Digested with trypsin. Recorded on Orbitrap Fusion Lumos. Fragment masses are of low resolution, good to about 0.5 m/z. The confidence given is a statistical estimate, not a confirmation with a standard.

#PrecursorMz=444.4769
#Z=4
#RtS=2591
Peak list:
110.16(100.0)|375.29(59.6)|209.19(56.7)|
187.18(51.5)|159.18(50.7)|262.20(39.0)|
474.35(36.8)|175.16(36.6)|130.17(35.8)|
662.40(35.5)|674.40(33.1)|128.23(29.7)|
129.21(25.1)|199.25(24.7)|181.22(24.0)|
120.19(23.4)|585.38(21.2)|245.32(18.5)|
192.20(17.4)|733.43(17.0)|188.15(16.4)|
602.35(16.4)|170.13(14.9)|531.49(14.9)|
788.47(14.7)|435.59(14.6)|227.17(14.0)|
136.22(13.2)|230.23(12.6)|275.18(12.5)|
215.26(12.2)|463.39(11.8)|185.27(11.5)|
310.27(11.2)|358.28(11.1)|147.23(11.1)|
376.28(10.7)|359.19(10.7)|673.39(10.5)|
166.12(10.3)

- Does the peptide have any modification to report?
  Negative.

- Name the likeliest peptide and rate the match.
  AHTQQFHHWQVLSR
Reliability: 99%

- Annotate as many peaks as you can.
  y1 175.16
y2 262.20
y3 375.29
y4 474.35
y5 602.35
y6 788.47
y7^2 463.39
y11^2 733.43
b2 209.19
b3 310.27
y3-17 358.28
y5-17 585.38
a2 181.22
imm. H 110.16
imm. F 120.19
imm. W 159.18
y3 isotope 376.28